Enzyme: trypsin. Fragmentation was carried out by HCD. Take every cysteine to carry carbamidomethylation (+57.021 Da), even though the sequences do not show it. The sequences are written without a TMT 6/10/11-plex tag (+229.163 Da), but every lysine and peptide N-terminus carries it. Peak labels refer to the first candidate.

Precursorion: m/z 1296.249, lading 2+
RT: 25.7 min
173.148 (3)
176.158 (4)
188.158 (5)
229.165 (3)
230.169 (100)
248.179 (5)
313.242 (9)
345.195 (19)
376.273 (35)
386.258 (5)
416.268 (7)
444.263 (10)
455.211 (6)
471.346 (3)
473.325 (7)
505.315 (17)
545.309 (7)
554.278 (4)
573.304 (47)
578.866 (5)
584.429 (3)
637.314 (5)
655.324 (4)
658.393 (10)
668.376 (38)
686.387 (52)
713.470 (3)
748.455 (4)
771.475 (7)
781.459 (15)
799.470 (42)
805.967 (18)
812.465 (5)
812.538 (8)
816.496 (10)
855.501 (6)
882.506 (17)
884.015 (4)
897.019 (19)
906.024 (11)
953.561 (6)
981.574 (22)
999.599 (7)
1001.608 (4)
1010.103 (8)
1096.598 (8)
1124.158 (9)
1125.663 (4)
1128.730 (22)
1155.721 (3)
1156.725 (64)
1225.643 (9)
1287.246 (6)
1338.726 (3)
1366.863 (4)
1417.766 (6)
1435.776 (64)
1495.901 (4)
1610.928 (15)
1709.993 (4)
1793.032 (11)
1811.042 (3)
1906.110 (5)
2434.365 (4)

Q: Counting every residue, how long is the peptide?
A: Peptide length = 16 residues.

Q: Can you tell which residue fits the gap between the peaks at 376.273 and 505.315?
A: The peaks are 129.042 apart, matching glutamate (E) with residue mass 129.043.

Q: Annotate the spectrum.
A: 376.273 y1 +K; 505.315 y2 +E; 668.376 y3 +Y; 781.459 y4 +I; 882.506 y5 +T; 981.574 y6 +V; 1096.598 y7 +D; 1225.643 y8 +E; 1338.726 y9 +I; 1435.776 y10 +P; 1793.032 y11 +K; 897.019 y11++; 1906.110 y12 +L; 953.561 y12++; 1010.103 y13++ +L; 1124.158 y15++ +VE; 345.195 b1 +D; 444.263 b2 +V; 573.304 b3 +E; 686.387 b4 +L; 799.470 b5 +L; 1156.725 b6 +K; 1366.863 b8 +PI; 1495.901 b9 +E; 748.455 b9++; 1610.928 b10 +D; 805.967 b10++; 1709.993 b11 +V; 855.501 b11++; 1811.042 b12 +T; 906.024 b12++; 1417.766 y10-H2O; 416.268 a2; 545.309 a3; 658.393 a4; 771.475 a5; 1128.730 a6; 1287.246 prec-H2O++; 455.211 PIED internal; 471.346 LK internal; 554.278 PIEDV internal; 584.429 LLK internal; 655.324 PIEDVT internal; 713.470 ELLK internal; 230.169 whole tag

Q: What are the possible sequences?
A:
* DVELLKPIEDVTIYEK (confidence 0.99)

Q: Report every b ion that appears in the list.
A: b1, b2, b3, b4, b5, b6, b8, b9, b10, b11 and b12.